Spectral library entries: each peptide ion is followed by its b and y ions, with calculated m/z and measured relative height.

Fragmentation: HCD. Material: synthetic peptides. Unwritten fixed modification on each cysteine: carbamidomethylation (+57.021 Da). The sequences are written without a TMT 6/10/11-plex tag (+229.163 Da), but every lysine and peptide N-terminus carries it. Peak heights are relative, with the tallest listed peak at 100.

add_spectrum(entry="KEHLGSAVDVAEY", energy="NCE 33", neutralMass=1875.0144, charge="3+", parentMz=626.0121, mz=np.array([182.081, 311.124, 427.268, 483.810, 512.321, 555.837, 591.356, 640.890, 698.403, 747.938, 783.456, 847.978]), intensity=np.array([16, 2, 3, 5, 2, 5, 14, 10, 100, 24, 16, 4]), annotation=["y1", "y2", "b3++", "b4++", "b5++", "b6++", "b7++", "b8++", "b9++", "b10++", "b11++", "b12++"])

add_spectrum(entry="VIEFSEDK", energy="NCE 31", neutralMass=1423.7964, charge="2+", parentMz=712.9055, mz=np.array([329.239, 376.276, 442.323, 491.303, 571.365, 620.345, 707.377, 718.434, 805.466, 854.446, 934.508, 983.488, 1049.535, 1096.572]), intensity=np.array([86, 100, 43, 21, 57, 14, 36, 21, 14, 43, 14, 43, 57, 86]), annotation=["b1", "y1", "b2", "y2", "b3", "y3", "y4", "b4", "b5", "y5", "b6", "y6", "b7", "y7"])

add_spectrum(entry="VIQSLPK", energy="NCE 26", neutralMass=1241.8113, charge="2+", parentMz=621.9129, mz=np.array([329.239, 376.276, 442.323, 473.328, 570.381, 586.413, 657.413, 673.445, 770.497, 801.503, 914.587]), intensity=np.array([74, 10, 44, 100, 29, 15, 19, 32, 54, 38, 68]), annotation=["b1", "y1", "b2", "y2", "b3", "y3", "b4", "y4", "b5", "y5", "y6"])

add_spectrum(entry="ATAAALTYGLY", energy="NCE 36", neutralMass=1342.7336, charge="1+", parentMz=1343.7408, mz=np.array([301.207, 402.255, 473.292, 544.329, 615.366, 728.450, 829.498, 992.561, 1049.583]), intensity=np.array([17, 26, 48, 93, 100, 39, 17, 2, 6]), annotation=["b1", "b2", "b3", "b4", "b5", "b6", "b7", "b8", "b9"])

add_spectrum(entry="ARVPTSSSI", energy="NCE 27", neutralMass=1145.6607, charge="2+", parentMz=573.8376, mz=np.array([132.102, 219.134, 301.207, 306.166, 327.218, 377.742, 393.198, 421.258, 457.308, 464.774, 508.290, 556.377, 591.298, 690.367, 841.509, 928.541, 1015.573]), intensity=np.array([10, 35, 3, 9, 2, 11, 3, 3, 5, 25, 100, 6, 18, 6, 3, 6, 4]), annotation=["y1", "y2", "b1", "y3", "b4++", "b5++", "y4", "b6++", "b2", "b7++", "b8++", "b3", "y6", "y7", "b6", "b7", "b8"])

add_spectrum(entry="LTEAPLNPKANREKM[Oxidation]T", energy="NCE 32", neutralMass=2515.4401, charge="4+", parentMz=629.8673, mz=np.array([343.254, 444.302, 512.276, 516.969, 547.795, 554.984, 573.345, 588.689, 624.359, 625.029, 631.703, 644.382, 648.708, 691.722, 711.940, 725.405, 726.424, 741.434, 747.458, 753.401, 774.950, 804.480, 831.972, 854.518, 888.514, 937.040, 968.561]), intensity=np.array([27, 5, 2, 48, 4, 15, 42, 10, 7, 26, 4, 100, 30, 5, 5, 26, 9, 5, 5, 3, 25, 3, 12, 14, 3, 9, 8]), annotation=["b1", "b2", "y6++", "y9+++", "y7++", "y10+++", "b3", "b12+++", "y3", "y12+++", "b13+++", "b4", "y13+++", "y14+++", "b9++", "y15+++", "y8++", "b5", "b10++", "y4", "y9++", "b11++", "y10++", "b6", "y11++", "y12++", "b7"])

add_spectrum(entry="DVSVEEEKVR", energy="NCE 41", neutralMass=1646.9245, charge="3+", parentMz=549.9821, mz=np.array([175.119, 274.187, 316.226, 345.197, 380.748, 444.266, 445.269, 531.298, 602.840, 630.366, 652.375, 687.879, 759.409, 888.451, 1017.494, 1018.573]), intensity=np.array([100, 7, 15, 48, 22, 24, 33, 54, 17, 35, 33, 33, 28, 13, 9, 7]), annotation=["y1", "y2", "y3++", "b1", "y4++", "b2", "y5++", "b3", "y8++", "b4", "y9++", "b8++", "b5", "b6", "b7", "y6"])

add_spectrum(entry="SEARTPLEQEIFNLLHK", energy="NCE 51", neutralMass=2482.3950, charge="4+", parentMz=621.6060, mz=np.array([257.171, 317.202, 337.195, 376.276, 387.719, 436.245, 446.245, 492.787, 513.335, 517.282, 557.309, 621.338, 626.419, 673.383, 685.859, 742.401, 774.431, 929.499, 984.568, 1113.610, 1241.669, 1370.711]), intensity=np.array([28, 11, 13, 100, 8, 2, 24, 18, 52, 12, 60, 43, 9, 6, 51, 4, 2, 2, 3, 12, 4, 6]), annotation=["y2++", "b1", "b4++", "y1", "b5++", "b6++", "b2", "b7++", "y2", "b3", "b8++", "b9++", "y3", "b4", "b10++", "b11++", "b5", "b14++", "b7", "b8", "b9", "b10"])